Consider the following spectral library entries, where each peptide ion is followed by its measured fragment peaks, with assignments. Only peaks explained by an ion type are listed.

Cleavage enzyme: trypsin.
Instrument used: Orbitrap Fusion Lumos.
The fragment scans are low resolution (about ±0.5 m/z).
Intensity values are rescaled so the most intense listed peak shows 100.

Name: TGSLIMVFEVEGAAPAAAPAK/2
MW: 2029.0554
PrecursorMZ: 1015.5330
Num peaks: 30
129.16 18 y1-H2O
147.20 18 y1
218.17 17 y2
228.15 19 b3-H2O
246.09 25 b3
315.20 99 y3
331.29 17 a4
341.20 45 b4-H2O
359.21 44 b4
386.29 38 y4
444.28 30 a5
454.29 24 b5-H2O
457.27 21 y5
472.30 34 b5
510.27 16 y6-H2O
575.31 14 a6
585.29 34 b6-H2O
603.31 21 b6
625.43 100 y7
626.29 16 y7 M+1
674.41 13 a7
684.44 14 b7-H2O
696.40 32 y8
702.40 17 b7
714.37 13 y15(2+)
824.45 53 y10
953.51 38 y11
1052.56 25 y12
1181.59 23 y13
1328.57 22 y14
P(correct): 0.99